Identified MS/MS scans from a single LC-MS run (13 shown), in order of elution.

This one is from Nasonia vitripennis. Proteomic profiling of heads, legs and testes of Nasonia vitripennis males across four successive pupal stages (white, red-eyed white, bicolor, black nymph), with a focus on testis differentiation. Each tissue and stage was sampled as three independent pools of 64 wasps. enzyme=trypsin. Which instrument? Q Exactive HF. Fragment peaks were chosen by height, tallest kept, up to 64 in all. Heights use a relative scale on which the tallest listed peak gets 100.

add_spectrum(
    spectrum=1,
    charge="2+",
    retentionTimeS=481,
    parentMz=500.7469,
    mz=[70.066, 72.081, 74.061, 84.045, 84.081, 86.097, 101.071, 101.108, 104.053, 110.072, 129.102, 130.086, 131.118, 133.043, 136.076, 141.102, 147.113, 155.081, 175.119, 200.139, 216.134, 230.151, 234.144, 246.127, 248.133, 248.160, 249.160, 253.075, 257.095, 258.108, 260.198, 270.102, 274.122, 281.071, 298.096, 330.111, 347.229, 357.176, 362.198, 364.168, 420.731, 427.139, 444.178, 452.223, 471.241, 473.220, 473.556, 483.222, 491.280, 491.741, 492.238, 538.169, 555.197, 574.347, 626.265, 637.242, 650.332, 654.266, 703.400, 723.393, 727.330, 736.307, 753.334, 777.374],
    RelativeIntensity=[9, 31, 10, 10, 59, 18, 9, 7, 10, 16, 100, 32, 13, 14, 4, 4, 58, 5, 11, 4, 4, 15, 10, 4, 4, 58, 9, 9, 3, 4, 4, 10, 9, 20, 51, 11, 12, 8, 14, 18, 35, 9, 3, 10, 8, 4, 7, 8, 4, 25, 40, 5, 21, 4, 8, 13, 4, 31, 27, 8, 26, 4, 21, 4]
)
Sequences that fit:
1. C(cam)HEQVVTK	99%
Elemental formula: C41H69N13O14S; Explained intensity: 71%; From protein: Protein kinase C (A0A7M7M2H5)
What each peak is:
147.11	y1
248.16	y2
347.23	y3
703.40	y6
420.73	y7^2+
298.10	b2
427.14	b3
555.20	b4
654.27	b5
753.33	b6
129.10	y1-H2O
130.09	y1-NH3
230.15	y2-H2O
538.17	b4-NH3
637.24	b5-NH3
736.31	b6-NH3
133.04	a1
270.10	a2
491.74	prec-H2O^2+
492.24	prec-NH3^2+
258.11	int(EQ)
357.18	int(EQV)
72.08	imm V
74.06	imm T
84.05	imm E-H2O
84.08	imm K-NH3
101.07	imm Q
101.11	imm K
110.07	imm H

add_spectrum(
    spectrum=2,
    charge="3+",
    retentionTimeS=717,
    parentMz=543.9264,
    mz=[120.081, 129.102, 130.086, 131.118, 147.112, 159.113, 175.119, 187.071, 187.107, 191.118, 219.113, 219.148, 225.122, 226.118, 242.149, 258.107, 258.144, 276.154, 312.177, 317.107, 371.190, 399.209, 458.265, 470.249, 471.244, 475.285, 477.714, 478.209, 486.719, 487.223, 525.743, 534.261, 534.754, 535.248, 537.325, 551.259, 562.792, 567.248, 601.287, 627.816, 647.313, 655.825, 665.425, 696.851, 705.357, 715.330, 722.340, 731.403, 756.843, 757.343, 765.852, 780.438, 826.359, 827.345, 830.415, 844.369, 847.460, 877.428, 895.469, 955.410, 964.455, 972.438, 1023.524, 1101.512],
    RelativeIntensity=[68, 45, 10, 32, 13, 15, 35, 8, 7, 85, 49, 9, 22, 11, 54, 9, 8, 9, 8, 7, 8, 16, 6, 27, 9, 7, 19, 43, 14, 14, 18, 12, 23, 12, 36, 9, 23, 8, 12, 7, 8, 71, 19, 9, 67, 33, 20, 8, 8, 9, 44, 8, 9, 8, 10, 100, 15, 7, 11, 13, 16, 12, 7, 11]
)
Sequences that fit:
1. VSDNIHSTADDAKEK	99%
Elemental formula: C66H108N20O28; Explained intensity: 18%
What each peak is:
147.11	y1
276.15	y2
475.29	y4
877.43	y8
964.46	y9
1101.51	y10
551.26	y10^2+
722.34	y13^2+
765.85	y14^2+
187.11	b2
129.10	y1-H2O
130.09	y1-NH3
258.14	y2-H2O
756.84	y14-H2O^2+
757.34	y14-NH3^2+
159.11	a2
317.11	int(SDN)

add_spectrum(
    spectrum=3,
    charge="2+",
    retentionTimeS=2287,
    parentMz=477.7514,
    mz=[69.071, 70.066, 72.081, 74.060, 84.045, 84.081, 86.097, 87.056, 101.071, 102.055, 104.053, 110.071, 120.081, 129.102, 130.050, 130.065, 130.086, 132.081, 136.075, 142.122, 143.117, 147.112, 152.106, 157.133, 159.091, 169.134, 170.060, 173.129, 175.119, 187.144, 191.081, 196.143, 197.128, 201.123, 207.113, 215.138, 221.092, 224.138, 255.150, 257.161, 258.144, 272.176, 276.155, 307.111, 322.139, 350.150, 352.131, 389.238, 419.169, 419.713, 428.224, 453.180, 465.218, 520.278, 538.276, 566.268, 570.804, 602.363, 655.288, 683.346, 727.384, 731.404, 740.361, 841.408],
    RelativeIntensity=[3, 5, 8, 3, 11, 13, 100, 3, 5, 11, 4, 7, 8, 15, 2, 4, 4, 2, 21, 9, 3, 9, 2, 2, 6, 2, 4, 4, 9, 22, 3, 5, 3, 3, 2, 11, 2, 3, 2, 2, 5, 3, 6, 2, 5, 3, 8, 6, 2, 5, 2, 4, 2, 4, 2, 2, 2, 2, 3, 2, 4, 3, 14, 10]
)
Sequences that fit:
1. ITGYMIEK	99%
Elemental formula: C43H71N9O13S; Explained intensity: 68%
What each peak is:
147.11	y1
276.16	y2
389.24	y3
520.28	y4
683.35	y5
740.36	y6
841.41	y7
215.14	b2
566.27	b5
129.10	y1-H2O
130.09	y1-NH3
258.14	y2-H2O
197.13	b2-H2O
187.14	a2
221.09	int(GY)
322.14	int(TGY)
352.13	int(GYM)
453.18	int(TGYM)
465.22	int(GYMI)
74.06	imm T
84.05	imm E-H2O
84.08	imm K-NH3
86.10	imm L/I
102.06	imm E
104.05	imm M
136.08	imm Y

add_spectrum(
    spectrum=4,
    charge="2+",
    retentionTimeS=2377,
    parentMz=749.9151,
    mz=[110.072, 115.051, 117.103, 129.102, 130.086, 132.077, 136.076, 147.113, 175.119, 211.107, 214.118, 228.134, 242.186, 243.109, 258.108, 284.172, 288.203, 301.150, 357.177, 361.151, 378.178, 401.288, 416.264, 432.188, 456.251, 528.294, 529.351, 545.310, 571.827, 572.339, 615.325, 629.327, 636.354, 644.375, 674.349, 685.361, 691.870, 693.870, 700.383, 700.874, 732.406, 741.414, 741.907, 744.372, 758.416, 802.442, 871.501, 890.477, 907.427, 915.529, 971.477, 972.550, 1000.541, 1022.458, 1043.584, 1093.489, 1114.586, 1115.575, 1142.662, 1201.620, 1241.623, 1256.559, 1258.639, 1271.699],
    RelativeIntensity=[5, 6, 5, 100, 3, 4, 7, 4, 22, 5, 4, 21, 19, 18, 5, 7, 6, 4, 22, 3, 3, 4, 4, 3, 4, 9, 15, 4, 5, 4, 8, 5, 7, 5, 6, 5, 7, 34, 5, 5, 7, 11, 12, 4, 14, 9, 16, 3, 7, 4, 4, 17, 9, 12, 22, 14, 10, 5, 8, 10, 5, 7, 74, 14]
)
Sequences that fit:
1. VQEVAGLKEELQR	99%
Elemental formula: C64H111N19O22; Explained intensity: 28%
What each peak is:
175.12	y1
416.26	y3
545.31	y4
674.35	y5
802.44	y6
915.53	y7
972.55	y8
1043.58	y9
1142.66	y10
571.83	y10^2+
1271.70	y11
636.35	y11^2+
700.38	y12^2+
228.13	b2
357.18	b3
456.25	b4
691.87	y12-NH3^2+
211.11	b2-NH3
741.41	prec-NH3^2+
Looks chimeric with: GGQYADYESPFHK/2 at m/z 749.83, with b2 115.05, y1 147.11, b3 243.11, y2 284.17, y4 528.29, y5 615.33, y6 744.37, y8 1022.46, y10 1256.56

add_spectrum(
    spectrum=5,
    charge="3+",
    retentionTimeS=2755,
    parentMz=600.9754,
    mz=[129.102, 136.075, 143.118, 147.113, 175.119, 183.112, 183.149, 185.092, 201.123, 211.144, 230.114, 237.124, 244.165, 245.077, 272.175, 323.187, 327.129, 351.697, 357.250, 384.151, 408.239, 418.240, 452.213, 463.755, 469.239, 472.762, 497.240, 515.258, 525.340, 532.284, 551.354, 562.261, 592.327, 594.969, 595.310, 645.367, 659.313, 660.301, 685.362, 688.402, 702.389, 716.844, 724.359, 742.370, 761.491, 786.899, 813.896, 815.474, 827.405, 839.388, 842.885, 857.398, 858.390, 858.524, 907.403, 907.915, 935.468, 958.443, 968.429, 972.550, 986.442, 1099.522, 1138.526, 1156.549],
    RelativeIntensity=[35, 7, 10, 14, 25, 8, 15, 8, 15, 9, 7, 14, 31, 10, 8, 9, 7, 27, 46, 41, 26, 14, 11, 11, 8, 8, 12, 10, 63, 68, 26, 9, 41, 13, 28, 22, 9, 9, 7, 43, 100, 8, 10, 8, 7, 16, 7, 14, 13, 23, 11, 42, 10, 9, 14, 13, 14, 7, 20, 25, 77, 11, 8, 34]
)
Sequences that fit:
1. EVDRLEDELGINKDR	99%
Elemental formula: C74H125N23O29; Explained intensity: 50%; From protein: Tropomyosin-1 (100113505, A0A7M7TD49)
What each peak is:
175.12	y1
418.24	y3
532.28	y4
645.37	y5
323.19	y5^2+
702.39	y6
351.70	y6^2+
815.47	y7
408.24	y7^2+
472.76	y8^2+
786.90	y13^2+
742.37	b6
857.40	b7
986.44	b8
1099.52	b9
1156.55	b10
813.90	b14^2+
515.26	y4-NH3
685.36	y6-NH3
463.76	y8-H2O^2+
724.36	b6-H2O
839.39	b7-H2O
968.43	b8-H2O
1138.53	b10-H2O
201.12	a2
958.44	a8
594.97	prec-H2O^3+
245.08	int(ED)
Looks chimeric with: QTNGLYPAPLK/2 at m/z 601.33, with y1 147.11, b2 230.11, y3 357.25, y5 525.34, y6 688.40, y9 972.55

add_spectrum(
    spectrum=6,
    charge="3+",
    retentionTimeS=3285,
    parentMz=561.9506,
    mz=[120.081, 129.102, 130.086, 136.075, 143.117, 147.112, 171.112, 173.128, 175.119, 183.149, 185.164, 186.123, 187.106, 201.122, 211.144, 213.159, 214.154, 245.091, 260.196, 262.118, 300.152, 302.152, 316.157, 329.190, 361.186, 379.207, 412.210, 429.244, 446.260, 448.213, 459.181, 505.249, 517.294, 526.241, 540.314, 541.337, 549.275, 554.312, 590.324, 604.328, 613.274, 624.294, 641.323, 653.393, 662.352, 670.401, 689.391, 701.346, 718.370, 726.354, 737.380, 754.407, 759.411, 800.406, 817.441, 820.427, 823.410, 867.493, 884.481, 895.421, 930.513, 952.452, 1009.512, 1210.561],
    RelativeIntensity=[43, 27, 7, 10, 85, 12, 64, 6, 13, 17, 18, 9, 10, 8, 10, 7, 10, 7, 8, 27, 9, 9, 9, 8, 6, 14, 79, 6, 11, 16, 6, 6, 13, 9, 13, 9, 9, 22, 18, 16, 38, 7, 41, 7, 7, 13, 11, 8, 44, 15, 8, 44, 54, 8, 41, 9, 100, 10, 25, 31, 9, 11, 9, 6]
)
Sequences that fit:
1. FNVLSDLPQEQHEK	90%
Elemental formula: C74H114N20O25; Explained intensity: 15%
What each peak is:
147.11	y1
895.42	y7
448.21	y7^2+
1210.56	y10
262.12	b2
361.19	b3
129.10	y1-H2O
130.09	y1-NH3
245.09	b2-NH3
120.08	imm F
Looks chimeric with: DVKPSNILVNSAGEIK/3 at m/z 561.98, with y2 260.20, y4 446.26, y5 517.29, y6 604.33, b6 641.32, y7 718.37, b7 754.41, y8 817.44, b8 867.49

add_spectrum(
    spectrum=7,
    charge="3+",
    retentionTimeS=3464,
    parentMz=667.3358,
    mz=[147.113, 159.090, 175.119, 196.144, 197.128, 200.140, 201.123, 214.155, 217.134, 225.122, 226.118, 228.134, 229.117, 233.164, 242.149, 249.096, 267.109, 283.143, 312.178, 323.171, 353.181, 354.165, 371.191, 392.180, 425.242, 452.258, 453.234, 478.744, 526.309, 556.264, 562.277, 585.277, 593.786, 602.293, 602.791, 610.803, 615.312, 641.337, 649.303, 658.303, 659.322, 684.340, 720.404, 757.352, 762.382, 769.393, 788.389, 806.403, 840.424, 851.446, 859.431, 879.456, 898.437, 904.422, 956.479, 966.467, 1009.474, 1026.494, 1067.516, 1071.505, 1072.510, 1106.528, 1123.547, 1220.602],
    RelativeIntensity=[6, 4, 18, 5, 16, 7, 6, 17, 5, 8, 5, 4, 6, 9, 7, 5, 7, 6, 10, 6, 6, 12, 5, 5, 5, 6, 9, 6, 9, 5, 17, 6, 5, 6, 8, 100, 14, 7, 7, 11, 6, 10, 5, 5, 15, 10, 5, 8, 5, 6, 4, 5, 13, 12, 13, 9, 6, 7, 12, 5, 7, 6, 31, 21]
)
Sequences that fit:
1. QIEVYFPPQEQDTIHR	99%
Elemental formula: C90H134N24O28; Explained intensity: 68%
What each peak is:
175.12	y1
312.18	y2
526.31	y4
641.34	y5
769.39	y6
898.44	y7
1026.49	y8
1123.55	y9
562.28	y9^2+
1220.60	y10
610.80	y10^2+
684.34	y11^2+
242.15	b2
371.19	b3
1009.47	y8-NH3
1106.53	y9-NH3
602.29	y10-NH3^2+
757.35	y12-NH3^2+
806.40	y13-H2O^2+
225.12	b2-NH3
353.18	b3-H2O
354.17	b3-NH3
453.23	b4-NH3
615.31	b5-H2O
762.38	b6-H2O
859.43	b7-H2O
956.48	b8-H2O
214.16	a2
201.12	int(EV-CO)
226.12	int(PQ)
229.12	int(EV)
323.17	int(PPQ)
392.18	int(EVY)
602.79	y10-NH3^2+ 13C

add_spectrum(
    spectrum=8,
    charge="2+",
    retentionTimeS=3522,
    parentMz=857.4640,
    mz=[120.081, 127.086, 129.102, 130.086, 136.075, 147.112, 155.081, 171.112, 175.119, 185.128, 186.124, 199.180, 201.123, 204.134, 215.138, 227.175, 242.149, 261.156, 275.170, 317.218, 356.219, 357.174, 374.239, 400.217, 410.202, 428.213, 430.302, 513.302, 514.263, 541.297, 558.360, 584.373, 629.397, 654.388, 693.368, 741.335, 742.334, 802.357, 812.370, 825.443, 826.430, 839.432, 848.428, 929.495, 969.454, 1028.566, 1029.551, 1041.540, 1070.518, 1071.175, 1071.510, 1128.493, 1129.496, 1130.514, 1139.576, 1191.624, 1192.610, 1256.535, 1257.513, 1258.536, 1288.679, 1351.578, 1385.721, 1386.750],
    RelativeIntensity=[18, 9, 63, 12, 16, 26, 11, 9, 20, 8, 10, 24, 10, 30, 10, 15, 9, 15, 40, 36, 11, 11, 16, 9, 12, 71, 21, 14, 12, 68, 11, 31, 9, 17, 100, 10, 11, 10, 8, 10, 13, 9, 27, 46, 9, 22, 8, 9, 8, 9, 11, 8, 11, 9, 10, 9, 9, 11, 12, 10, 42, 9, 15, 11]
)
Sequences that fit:
1. IGTGPPYVSEEPIVAGK	90%
Elemental formula: C78H124N18O25; Explained intensity: 42%
What each peak is:
147.11	y1
204.13	y2
275.17	y3
374.24	y4
584.37	y6
929.50	y9
1028.57	y10
1191.62	y11
1288.68	y12
1385.72	y13
693.37	y13^2+
171.11	b2
1130.51	b11
129.10	y1-H2O
130.09	y1-NH3
186.12	y2-H2O
825.44	y8-NH3
136.08	imm Y

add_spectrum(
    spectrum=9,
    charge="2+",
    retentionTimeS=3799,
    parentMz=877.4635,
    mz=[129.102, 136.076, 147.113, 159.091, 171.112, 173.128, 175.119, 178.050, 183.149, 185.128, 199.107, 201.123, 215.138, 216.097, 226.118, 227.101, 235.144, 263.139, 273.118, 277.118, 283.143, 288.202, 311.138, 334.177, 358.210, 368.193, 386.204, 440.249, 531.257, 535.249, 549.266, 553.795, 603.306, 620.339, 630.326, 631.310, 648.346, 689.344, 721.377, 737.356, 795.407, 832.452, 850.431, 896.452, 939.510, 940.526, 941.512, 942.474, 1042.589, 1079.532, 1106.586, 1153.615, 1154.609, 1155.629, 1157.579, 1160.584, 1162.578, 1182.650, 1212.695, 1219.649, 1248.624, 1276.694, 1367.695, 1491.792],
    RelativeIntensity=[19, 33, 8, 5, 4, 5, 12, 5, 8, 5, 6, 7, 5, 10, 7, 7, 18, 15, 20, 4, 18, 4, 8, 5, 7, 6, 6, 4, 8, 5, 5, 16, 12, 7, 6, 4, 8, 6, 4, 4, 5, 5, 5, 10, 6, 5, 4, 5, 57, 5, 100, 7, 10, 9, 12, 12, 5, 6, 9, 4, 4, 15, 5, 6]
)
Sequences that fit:
1. YVSQGLPLTM(ox)ATTSLR	99%
Elemental formula: C76H128N20O25S; Explained intensity: 59%
What each peak is:
175.12	y1
288.20	y2
795.41	y7
896.45	y8
1106.59	y10
553.80	y10^2+
1276.69	y12
1491.79	y14
263.14	b2
535.25	b5
358.21	y3-NH3
832.45	y8-CH4SO
1042.59	y10-CH4SO
1212.70	y12-CH4SO
630.33	b6-H2O
631.31	b6-NH3
941.51	b9-H2O
235.14	a2
171.11	int(GL)
173.13	int(SL-CO)
201.12	int(SL)
215.14	int(LT)
216.10	int(SQ)
273.12	int(SQG)
386.20	int(SQGL)
136.08	imm Y

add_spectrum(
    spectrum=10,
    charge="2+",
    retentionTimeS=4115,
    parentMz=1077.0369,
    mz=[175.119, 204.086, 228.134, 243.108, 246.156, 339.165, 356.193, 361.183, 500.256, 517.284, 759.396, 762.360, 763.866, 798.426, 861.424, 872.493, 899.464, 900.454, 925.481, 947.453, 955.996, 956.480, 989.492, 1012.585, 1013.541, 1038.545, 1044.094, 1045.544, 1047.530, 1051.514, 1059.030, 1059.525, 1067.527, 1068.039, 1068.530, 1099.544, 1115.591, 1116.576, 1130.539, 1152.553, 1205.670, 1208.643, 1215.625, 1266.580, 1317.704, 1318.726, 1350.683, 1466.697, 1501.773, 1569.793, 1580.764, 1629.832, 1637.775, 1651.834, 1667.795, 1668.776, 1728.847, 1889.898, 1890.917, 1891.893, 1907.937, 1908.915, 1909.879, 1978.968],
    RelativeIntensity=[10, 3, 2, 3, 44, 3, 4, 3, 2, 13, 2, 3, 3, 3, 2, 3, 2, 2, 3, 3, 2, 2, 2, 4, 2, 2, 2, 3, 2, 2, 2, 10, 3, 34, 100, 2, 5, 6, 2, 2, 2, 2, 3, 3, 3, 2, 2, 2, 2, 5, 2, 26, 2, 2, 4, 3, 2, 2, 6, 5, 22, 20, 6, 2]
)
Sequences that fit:
1. QNLLSNSLNYQVFDRDAR	90%
Elemental formula: C92H145N29O31; Explained intensity: 63%
What each peak is:
175.12	y1
246.16	y2
361.18	y3
517.28	y4
956.00	y16^2+
243.11	b2
356.19	b3
1907.94	b16
1978.97	b17
500.26	y4-NH3
762.36	y6-NH3
861.42	y7-NH3
989.49	y8-NH3
1152.55	y9-NH3
1266.58	y10-NH3
1466.70	y12-NH3
1580.76	y13-NH3
1667.80	y14-NH3
339.17	b3-NH3
1130.54	b10-NH3
1889.90	b16-H2O
1890.92	b16-NH3
1068.04	prec-H2O^2+
1068.53	prec-NH3^2+
228.13	int(NL)

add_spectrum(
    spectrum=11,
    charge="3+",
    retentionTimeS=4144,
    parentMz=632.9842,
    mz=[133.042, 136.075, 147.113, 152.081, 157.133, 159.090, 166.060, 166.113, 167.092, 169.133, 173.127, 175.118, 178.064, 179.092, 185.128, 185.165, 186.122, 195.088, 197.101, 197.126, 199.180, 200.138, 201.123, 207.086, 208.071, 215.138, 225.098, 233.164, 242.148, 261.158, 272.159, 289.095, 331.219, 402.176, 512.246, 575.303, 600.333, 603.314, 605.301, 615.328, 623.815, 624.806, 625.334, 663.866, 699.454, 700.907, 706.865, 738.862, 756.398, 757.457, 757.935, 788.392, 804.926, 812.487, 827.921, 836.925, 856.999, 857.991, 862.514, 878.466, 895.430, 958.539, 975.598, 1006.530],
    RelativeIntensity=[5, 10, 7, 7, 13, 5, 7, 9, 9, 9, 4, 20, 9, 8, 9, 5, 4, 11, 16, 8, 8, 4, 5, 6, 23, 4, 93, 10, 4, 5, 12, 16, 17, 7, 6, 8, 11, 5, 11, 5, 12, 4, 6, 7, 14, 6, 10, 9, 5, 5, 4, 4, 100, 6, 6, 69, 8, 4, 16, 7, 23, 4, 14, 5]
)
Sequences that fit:
1. SHPVWEIVM(ox)NELDRR	90%
Elemental formula: C82H129N25O25S; Explained intensity: 49%; From protein: Chitin-binding type-2 domain-containing protein (100122740, A0A7M7HDI1)
What each peak is:
175.12	y1
331.22	y2
166.11	y2^2+
738.86	y11^2+
788.39	y12^2+
836.93	y13^2+
225.10	b2
706.87	y11-CH4SO^2+
756.40	y12-CH4SO^2+
804.93	y13-CH4SO^2+
827.92	y13-H2O^2+
207.09	b2-H2O
197.10	a2
512.25	int(PVWE)
625.33	int(PVWEI)
159.09	imm W

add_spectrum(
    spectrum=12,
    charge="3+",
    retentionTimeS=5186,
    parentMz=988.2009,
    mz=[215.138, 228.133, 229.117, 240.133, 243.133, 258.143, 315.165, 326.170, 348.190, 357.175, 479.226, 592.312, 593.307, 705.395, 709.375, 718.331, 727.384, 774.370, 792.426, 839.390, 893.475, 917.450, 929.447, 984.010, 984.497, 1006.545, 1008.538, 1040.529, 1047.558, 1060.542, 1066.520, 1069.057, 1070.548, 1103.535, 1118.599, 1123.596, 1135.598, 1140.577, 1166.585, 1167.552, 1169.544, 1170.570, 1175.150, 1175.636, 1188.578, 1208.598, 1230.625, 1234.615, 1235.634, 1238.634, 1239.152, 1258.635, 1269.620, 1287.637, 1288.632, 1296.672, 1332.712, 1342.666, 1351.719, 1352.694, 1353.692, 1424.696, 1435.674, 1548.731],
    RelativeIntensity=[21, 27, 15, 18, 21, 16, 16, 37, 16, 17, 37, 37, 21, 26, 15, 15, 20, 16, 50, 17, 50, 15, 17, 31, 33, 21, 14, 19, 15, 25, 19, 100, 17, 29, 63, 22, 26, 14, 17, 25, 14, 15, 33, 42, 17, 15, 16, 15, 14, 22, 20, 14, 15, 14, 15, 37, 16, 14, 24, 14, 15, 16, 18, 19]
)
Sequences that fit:
1. VGTLDQLVGLSDDLGKLDTYVEQVTRK	90%
Elemental formula: C129H216N34O45; Explained intensity: 32%
What each peak is:
1123.60	y9
1238.63	y10
1351.72	y11
984.01	y17^2+
1069.06	y19^2+
1118.60	y20^2+
1175.15	y21^2+
1239.15	y22^2+
1296.67	y23^2+
258.14	b3
1166.59	b22^2+
1230.63	b23^2+
1060.54	y19-NH3^2+
240.13	b3-H2O
709.38	b7-H2O
357.18	int(LDQ)

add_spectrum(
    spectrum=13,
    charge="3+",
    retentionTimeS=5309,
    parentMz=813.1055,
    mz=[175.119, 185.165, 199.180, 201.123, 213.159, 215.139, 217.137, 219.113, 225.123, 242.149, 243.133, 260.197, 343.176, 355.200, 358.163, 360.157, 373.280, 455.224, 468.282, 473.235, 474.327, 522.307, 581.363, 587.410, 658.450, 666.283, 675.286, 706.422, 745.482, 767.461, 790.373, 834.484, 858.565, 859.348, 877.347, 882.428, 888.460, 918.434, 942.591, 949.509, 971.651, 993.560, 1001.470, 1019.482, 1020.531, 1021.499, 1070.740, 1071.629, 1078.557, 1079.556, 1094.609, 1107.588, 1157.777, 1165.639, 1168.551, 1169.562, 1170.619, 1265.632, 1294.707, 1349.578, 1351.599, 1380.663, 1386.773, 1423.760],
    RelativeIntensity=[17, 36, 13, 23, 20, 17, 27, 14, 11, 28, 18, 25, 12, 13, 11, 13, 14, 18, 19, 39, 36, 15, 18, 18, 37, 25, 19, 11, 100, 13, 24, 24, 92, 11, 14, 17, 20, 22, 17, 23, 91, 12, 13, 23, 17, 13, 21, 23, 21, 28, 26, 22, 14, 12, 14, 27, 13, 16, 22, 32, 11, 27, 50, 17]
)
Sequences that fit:
1. VTGTNPGYGATC(cam)TSVLLSALTILK	99%
Elemental formula: C107H181N27O35S; Explained intensity: 45%
What each peak is:
260.20	y2
373.28	y3
474.33	y4
587.41	y5
658.45	y6
745.48	y7
858.57	y8
971.65	y9
201.12	b2
473.24	b5
790.37	b8
918.43	b10
1019.48	b11
455.22	b5-H2O
1001.47	b11-H2O
1349.58	b14-H2O
185.17	int(VL-CO)
213.16	int(VL)
215.14	int(LT)